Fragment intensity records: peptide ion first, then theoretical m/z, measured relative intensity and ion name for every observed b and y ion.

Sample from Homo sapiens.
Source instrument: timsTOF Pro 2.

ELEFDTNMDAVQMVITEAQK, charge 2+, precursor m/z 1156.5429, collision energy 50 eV
1) 372.18 <73> <b3>
2) 475.25 <68> <y4>
3) 576.30 <90> <y5>
4) 634.27 <70> <b5>
5) 689.38 <52> <y6>
6) 735.32 <52> <b6>
7) 788.45 <64> <y7>
8) 849.36 <100> <b7>
9) 919.49 <42> <y8>
10) 980.40 <71> <b8>
11) 1047.55 <41> <y9>
12) 1146.62 <33> <y10>
13) 1166.47 <27> <b10>
14) 1217.66 <54> <y11>
15) 1265.54 <39> <b11>
16) 1332.68 <30> <y12>
17) 1623.70 <45> <b14>

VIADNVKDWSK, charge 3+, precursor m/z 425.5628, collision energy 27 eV
1) 420.22 <57> <y3>
2) 438.73 <60> <y7^2>
3) 496.25 <26> <y8^2>
4) 531.76 <100> <y9^2>
5) 535.25 <28> <y4>
6) 588.31 <59> <y10^2>
7) 663.35 <56> <y5>
8) 762.41 <54> <y6>
9) 876.46 <40> <y7>
10) 991.48 <54> <y8>
11) 1062.52 <29> <y9>

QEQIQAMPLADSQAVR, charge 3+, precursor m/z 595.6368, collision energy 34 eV
1) 274.19 <56> <y2>
2) 345.22 <25> <y3>
3) 373.69 <36> <y7^2>
4) 386.17 <37> <b3>
5) 473.28 <9> <y4>
6) 478.76 <38> <y9^2>
7) 499.25 <47> <b4>
8) 560.32 <100> <y5>
9) 627.31 <34> <b5>
10) 675.34 <59> <y6>
11) 698.35 <42> <b6>
12) 700.37 <26> <y13^2>
13) 746.38 <73> <y7>
14) 829.39 <16> <b7>
15) 859.46 <27> <y8>
16) 956.52 <67> <y9>
17) 1087.56 <55> <y10>

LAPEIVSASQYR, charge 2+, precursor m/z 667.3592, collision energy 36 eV
1) 466.24 <83> <y3>
2) 524.31 <59> <b5>
3) 553.27 <90> <y4>
4) 624.31 <81> <y5>
5) 711.34 <99> <y6>
6) 810.41 <10> <y7>
7) 923.49 <100> <y8>

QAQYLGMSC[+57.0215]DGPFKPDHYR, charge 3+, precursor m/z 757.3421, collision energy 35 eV
1) 328.16 <12> <b3>
2) 475.24 <12> <y3>
3) 491.22 <24> <b4>
4) 530.27 <14> <y8^2>
5) 558.78 <8> <y9^2>
6) 590.27 <15> <y4>
7) 604.31 <15> <b5>
8) 687.32 <20> <y5>
9) 739.83 <5> <y12^2>
10) 792.35 <14> <b14^2>
11) 805.35 <19> <y13^2>
12) 815.42 <13> <y6>
13) 833.86 <100> <y14^2>
14) 890.40 <57> <y15^2>
15) 962.48 <13> <y7>
16) 971.93 <69> <y16^2>
17) 1035.96 <20> <y17^2>
18) 1039.43 <15> <b9>
19) 1059.54 <15> <y8>
20) 1071.48 <26> <y18^2>
21) 1116.56 <7> <y9>
22) 1154.46 <12> <b10>
23) 1211.48 <13> <b11>

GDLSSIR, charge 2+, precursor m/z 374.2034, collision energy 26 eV
1) 286.14 <17> <b3>
2) 288.20 <22> <y2>
3) 373.17 <22> <b4>
4) 375.24 <29> <y3>
5) 462.27 <100> <y4>
6) 573.29 <13> <b6>
7) 575.35 <20> <y5>
8) 690.38 <6> <y6>

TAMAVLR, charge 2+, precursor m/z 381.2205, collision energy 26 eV
1) 288.20 <27> <y2>
2) 304.13 <18> <b3>
3) 387.27 <37> <y3>
4) 458.31 <22> <y4>
5) 589.35 <100> <y5>
6) 660.39 <47> <y6>

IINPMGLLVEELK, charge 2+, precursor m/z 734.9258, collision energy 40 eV
1) 260.20 <44> <y2>
2) 341.22 <100> <b3>
3) 389.24 <58> <y3>
4) 438.27 <65> <b4>
5) 518.28 <25> <y4>
6) 569.31 <38> <b5>
7) 617.35 <92> <y5>
8) 626.33 <39> <b6>
9) 730.43 <80> <y6>
10) 739.42 <18> <b7>
11) 843.52 <51> <y7>
12) 852.50 <39> <b8>
13) 900.54 <44> <y8>
14) 1031.58 <67> <y9>
15) 1128.63 <76> <y10>
16) 1209.65 <49> <b11>
17) 1242.68 <45> <y11>

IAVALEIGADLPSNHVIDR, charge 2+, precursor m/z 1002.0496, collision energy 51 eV
1) 355.23 <100> <b4>
2) 403.23 <84> <y3>
3) 468.32 <66> <b5>
4) 502.30 <85> <y4>
5) 597.36 <44> <b6>
6) 639.36 <77> <y5>
7) 710.44 <41> <b7>
8) 767.47 <69> <b8>
9) 840.43 <96> <y7>
10) 937.48 <86> <y8>
11) 953.53 <83> <b10>
12) 1050.57 <51> <y9>
13) 1066.61 <39> <b11>
14) 1165.60 <68> <y10>
15) 1236.63 <71> <y11>
16) 1293.65 <53> <y12>
17) 1406.74 <51> <y13>
18) 1535.78 <18> <y14>

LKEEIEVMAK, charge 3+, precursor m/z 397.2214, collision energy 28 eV
1) 218.15 <45> <y2>
2) 349.19 <72> <y3>
3) 371.23 <60> <b3>
4) 448.26 <100> <y4>
5) 500.27 <74> <b4>
6) 522.28 <77> <b9^2>
7) 577.30 <52> <y5>
8) 613.36 <72> <b5>
9) 742.40 <45> <b6>

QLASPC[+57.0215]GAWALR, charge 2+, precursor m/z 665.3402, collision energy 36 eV
1) 313.19 <67> <b3>
2) 359.24 <65> <y3>
3) 400.22 <37> <b4>
4) 616.36 <52> <y5>
5) 673.38 <39> <y6>
6) 833.41 <51> <y7>
7) 930.46 <100> <y8>
8) 1017.49 <60> <y9>
9) 1088.53 <99> <y10>